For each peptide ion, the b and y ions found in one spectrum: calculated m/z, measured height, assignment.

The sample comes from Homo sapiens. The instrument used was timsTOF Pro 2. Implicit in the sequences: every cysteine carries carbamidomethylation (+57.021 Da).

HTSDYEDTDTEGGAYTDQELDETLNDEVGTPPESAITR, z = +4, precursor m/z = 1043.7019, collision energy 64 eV
{239.11, 126} = b2
{276.17, 445} = y2
{367.14, 346} = b6(2+)
{387.21, 439} = y7(2+)
{435.74, 724} = y8(2+)
{441.17, 368} = b4
{460.29, 285} = y4
{475.18, 395} = b8(2+)
{547.32, 329} = y5
{564.31, 538} = y11(2+)
{583.22, 302} = b10(2+)
{604.24, 143} = b5
{676.25, 379} = b12(2+)
{676.36, 362} = y6
{686.34, 115} = y13(2+)
{704.76, 340} = b13(2+)
{733.28, 252} = b6
{773.42, 373} = y7
{848.31, 258} = b7
{870.47, 999} = y8
{872.33, 489} = b16(2+)
{929.85, 434} = b17(2+)
{949.35, 302} = b8
{971.52, 170} = y9
{993.88, 285} = b18(2+)
{1028.54, 390} = y10
{1058.40, 110} = b19(2+)
{1064.38, 302} = b9
{1114.94, 329} = b20(2+)
{1127.61, 225} = y11
{1165.43, 280} = b10
{1256.65, 55} = y12
{1294.47, 110} = b11
{1347.12, 318} = y24(2+)
{1351.49, 220} = b12
{1408.51, 187} = b13
{1479.55, 247} = b14
{1485.72, 170} = y14
{1572.63, 269} = b28(2+)
{1642.61, 373} = b15
{1651.67, 49} = b30(2+)
{1699.85, 384} = y16
{1743.66, 274} = b16
{1828.89, 230} = y17
{1858.69, 154} = b17

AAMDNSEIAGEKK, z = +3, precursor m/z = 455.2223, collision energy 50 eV
{275.21, 786} = y2
{389.15, 420} = b4
{404.25, 393} = y3
{461.27, 999} = y4
{488.26, 306} = y9(2+)
{532.31, 966} = y5
{645.39, 442} = y6
{774.44, 131} = y7
{861.47, 104} = y8
{975.51, 279} = y9
{1090.54, 115} = y10

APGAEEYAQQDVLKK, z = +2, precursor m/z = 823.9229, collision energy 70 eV
{226.12, 644} = b3
{275.21, 442} = y2
{297.16, 922} = b4
{388.29, 431} = y3
{426.20, 628} = b5
{487.36, 710} = y4
{555.24, 999} = b6
{602.39, 382} = y5
{718.30, 377} = b7
{730.45, 289} = y6
{789.34, 404} = b8
{858.50, 404} = y7
{917.40, 279} = b9
{929.54, 404} = y8
{1045.46, 218} = b10
{1092.60, 459} = y9
{1160.49, 164} = b11
{1221.65, 371} = y10
{1259.55, 284} = b12
{1350.69, 349} = y11
{1372.64, 131} = b13
{1421.73, 224} = y12
{1478.75, 475} = y13
{1500.73, 49} = b14
{1575.80, 279} = y14

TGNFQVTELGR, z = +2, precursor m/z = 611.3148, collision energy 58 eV
{159.08, 58} = b2
{175.12, 58} = y1
{232.14, 175} = y2
{273.12, 106} = b3
{345.22, 390} = y3
{420.19, 63} = b4
{474.27, 126} = y4
{548.25, 56} = b5
{575.31, 614} = y5
{647.31, 14} = b6
{674.38, 999} = y6
{802.44, 789} = y7
{949.51, 429} = y8
{1047.51, 52} = b10
{1063.55, 148} = y9
{1120.57, 99} = y10

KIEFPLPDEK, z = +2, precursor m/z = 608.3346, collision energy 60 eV
{276.16, 306} = y2
{391.18, 347} = y3
{488.24, 999} = y4
{518.30, 198} = b4
{601.32, 198} = y5
{615.35, 310} = b5
{698.37, 266} = y6
{728.43, 338} = b6
{845.44, 472} = y7
{940.51, 171} = b8
{974.48, 85} = y8
{1087.57, 194} = y9

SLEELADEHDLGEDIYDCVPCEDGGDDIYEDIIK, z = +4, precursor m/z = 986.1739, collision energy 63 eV
{488.31, 397} = y4
{562.28, 525} = y9(2+)
{572.29, 743} = b5
{777.33, 781} = b14(2+)
{780.41, 704} = y6
{833.88, 551} = b15(2+)
{869.88, 999} = y15(2+)
{893.50, 743} = y7
{919.41, 960} = y16(2+)
{1102.47, 589} = b19(2+)
{1180.57, 948} = y10
{1237.59, 525} = y11
{1309.59, 500} = b12
{1352.62, 589} = y12
{1641.69, 512} = y14
{1666.74, 589} = b15
{1738.75, 307} = y15
{1829.81, 410} = b16

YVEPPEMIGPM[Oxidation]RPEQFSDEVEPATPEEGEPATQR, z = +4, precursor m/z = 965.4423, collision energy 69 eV
{175.12, 192} = y1
{238.13, 57} = y4(2+)
{263.14, 381} = b2
{303.18, 155} = y2
{392.18, 226} = b3
{404.23, 215} = y3
{475.26, 206} = y4
{508.74, 183} = y9(2+)
{557.26, 424} = y10(2+)
{572.32, 982} = y5
{586.29, 123} = b5
{607.79, 226} = y11(2+)
{691.83, 699} = y13(2+)
{701.36, 117} = y6
{708.84, 206} = b12(2+)
{715.33, 137} = b6
{758.38, 475} = y7
{805.89, 186} = y15(2+)
{846.37, 203} = b7
{870.41, 29} = y16(2+)
{885.91, 152} = b15(2+)
{887.42, 764} = y8
{959.45, 312} = b16(2+)
{959.45, 177} = b8
{971.44, 26} = y18(2+)
{1002.96, 252} = b17(2+)
{1016.46, 670} = y9
{1016.48, 447} = b9
{1044.97, 189} = y19(2+)
{1060.48, 80} = b18(2+)
{1109.00, 189} = y20(2+)
{1113.52, 999} = y10
{1113.53, 280} = b10
{1125.00, 163} = b19(2+)
{1173.52, 69} = y21(2+)
{1174.53, 229} = b20(2+)
{1214.56, 140} = y11
{1239.05, 218} = b21(2+)
{1285.60, 123} = y12
{1287.58, 175} = b22(2+)
{1323.10, 137} = b23(2+)
{1373.62, 137} = y24(2+)
{1373.62, 126} = b24(2+)
{1382.65, 189} = y13
{1416.67, 180} = b12
{1486.67, 163} = b26(2+)
{1511.70, 120} = y14
{1513.72, 117} = b13
{1610.77, 106} = y15
{1917.89, 66} = b16

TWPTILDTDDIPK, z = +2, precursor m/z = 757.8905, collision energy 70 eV
{244.17, 608} = y2
{288.13, 906} = b2
{357.25, 453} = y3
{587.30, 93} = y5
{803.38, 999} = y7
{916.46, 258} = y8
{1029.55, 93} = y9
{1130.59, 227} = y10
{1227.65, 350} = y11

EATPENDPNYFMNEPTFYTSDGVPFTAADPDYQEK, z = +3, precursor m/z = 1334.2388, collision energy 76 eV
{404.21, 625} = y3
{567.28, 329} = y4
{569.26, 285} = y10(2+)
{642.27, 140} = b6
{682.30, 324} = y5
{691.32, 407} = y12(2+)
{740.85, 340} = y13(2+)
{757.30, 223} = b7
{779.36, 999} = y6
{894.38, 519} = y7
{920.92, 340} = y17(2+)
{965.42, 380} = y8
{968.40, 61} = b9
{1036.46, 318} = y9
{1126.51, 56} = y20(2+)
{1131.46, 262} = b10
{1137.51, 134} = y10
{1175.03, 251} = y21(2+)
{1239.55, 50} = y22(2+)
{1278.53, 61} = b11
{1284.57, 273} = y11
{1381.63, 435} = y12
{1409.57, 179} = b12
{1435.63, 240} = y25(2+)
{1480.70, 134} = y13
{1523.61, 179} = b13
{1537.72, 123} = y14
{1652.65, 234} = b14
{1652.74, 262} = y15
{1739.78, 206} = y16
{1840.82, 117} = y17
{1850.75, 140} = b16
{1997.82, 229} = b17

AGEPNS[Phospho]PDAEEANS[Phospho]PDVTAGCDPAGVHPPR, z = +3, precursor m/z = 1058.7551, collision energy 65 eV
{258.11, 223} = b3
{272.17, 330} = y2
{303.18, 339} = y5(2+)
{369.22, 599} = y3
{415.74, 743} = y8(2+)
{469.20, 135} = b5
{473.25, 325} = y9(2+)
{506.28, 469} = y4
{553.26, 42} = y10(2+)
{581.77, 205} = y11(2+)
{605.35, 112} = y5
{617.29, 344} = y12(2+)
{636.20, 46} = b6
{662.37, 288} = y6
{667.82, 279} = y13(2+)
{717.35, 465} = y14(2+)
{733.41, 242} = y7
{774.86, 153} = y15(2+)
{823.39, 441} = y16(2+)
{830.46, 999} = y8
{848.28, 251} = b8
{945.49, 260} = y9
{999.43, 297} = y19(2+)
{1105.52, 228} = y10
{1162.54, 153} = y11
{1163.99, 42} = y22(2+)
{1177.40, 200} = b11
{1233.58, 228} = y12
{1270.03, 590} = y24(2+)
{1334.63, 167} = y13
{1362.48, 88} = b13
{1403.52, 288} = b27(2+)
{1459.08, 209} = y27(2+)
{1645.78, 46} = y16
{1840.63, 158} = b17

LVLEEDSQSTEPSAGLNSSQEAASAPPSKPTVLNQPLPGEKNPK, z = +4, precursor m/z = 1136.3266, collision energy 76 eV
{244.17, 554} = y2
{326.24, 999} = b3
{358.21, 73} = y3
{455.29, 554} = b4
{486.30, 496} = y4
{584.33, 321} = b5
{672.37, 365} = y6
{699.36, 255} = b6
{717.41, 496} = y13(2+)
{769.42, 481} = y7
{882.50, 255} = y8
{914.45, 182} = b8
{979.56, 379} = y9
{1001.48, 146} = b9
{1021.08, 489} = y19(2+)
{1100.11, 474} = y21(2+)
{1171.15, 445} = y23(2+)
{1231.57, 292} = b11
{1386.73, 175} = y27(2+)
{1443.75, 190} = y28(2+)
{1543.71, 357} = b15
{1564.32, 481} = y31(2+)
{1656.37, 262} = y33(2+)

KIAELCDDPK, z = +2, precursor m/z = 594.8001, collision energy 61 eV
{244.17, 560} = y2
{442.27, 491} = b4
{555.35, 482} = b5
{634.25, 379} = y5
{715.38, 327} = b6
{747.33, 482} = y6
{876.38, 155} = y7
{945.43, 542} = b8
{947.41, 999} = y8

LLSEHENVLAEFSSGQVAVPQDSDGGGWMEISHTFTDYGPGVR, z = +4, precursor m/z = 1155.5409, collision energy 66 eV
{175.12, 11} = y1
{227.18, 21} = b2
{274.19, 25} = y2
{314.21, 24} = b3
{331.21, 22} = y3
{412.20, 41} = b7(2+)
{428.26, 110} = y4
{432.71, 12} = y8(2+)
{443.25, 36} = b4
{461.74, 34} = b8(2+)
{485.28, 234} = y5
{518.28, 87} = b9(2+)
{553.80, 92} = b10(2+)
{580.31, 110} = b5
{618.32, 188} = b11(2+)
{625.30, 37} = y11(2+)
{648.35, 615} = y6
{668.82, 48} = y12(2+)
{691.85, 60} = b12(2+)
{709.35, 145} = b6
{725.36, 24} = y13(2+)
{735.37, 57} = b13(2+)
{763.37, 116} = y7
{778.88, 84} = b14(2+)
{789.88, 39} = y14(2+)
{807.39, 41} = b15(2+)
{823.39, 204} = b7
{855.40, 42} = y15(2+)
{864.42, 154} = y8
{871.42, 249} = b16(2+)
{920.96, 225} = b17(2+)
{922.46, 409} = b8
{948.44, 23} = y16(2+)
{956.48, 227} = b18(2+)
{976.95, 42} = y17(2+)
{1005.46, 32} = y18(2+)
{1006.01, 287} = b19(2+)
{1011.49, 160} = y9
{1033.97, 107} = y19(2+)
{1035.55, 335} = b9
{1054.54, 25} = b20(2+)
{1091.49, 27} = y20(2+)
{1106.58, 246} = b10
{1112.54, 227} = y10
{1118.57, 12} = b21(2+)
{1135.00, 87} = y21(2+)
{1176.08, 42} = b22(2+)
{1192.52, 30} = y22(2+)
{1219.60, 14} = b23(2+)
{1235.63, 320} = b11
{1249.60, 116} = y11
{1256.55, 52} = y23(2+)
{1277.11, 33} = b24(2+)
{1305.07, 999} = y24(2+)
{1305.62, 4} = b25(2+)
{1336.63, 104} = y12
{1354.61, 99} = y25(2+)
{1362.64, 10} = b27(2+)
{1382.70, 83} = b12
{1390.12, 179} = y26(2+)
{1439.66, 83} = y27(2+)
{1449.71, 62} = y13
{1469.73, 30} = b13
{1503.69, 20} = y28(2+)
{1532.20, 64} = y29(2+)
{1556.76, 9} = b14
{1575.71, 37} = y30(2+)
{1578.75, 43} = y14
{1613.78, 47} = b15
{1619.23, 20} = y31(2+)
{1685.78, 8} = b32(2+)
{1692.76, 9} = y32(2+)
{1709.80, 29} = y15
{1741.84, 44} = b16
{1792.80, 9} = y34(2+)
{1840.91, 19} = b17
{1895.87, 32} = y16
{1911.94, 22} = b18
{1952.90, 14} = y17
{1955.90, 4} = y37(2+)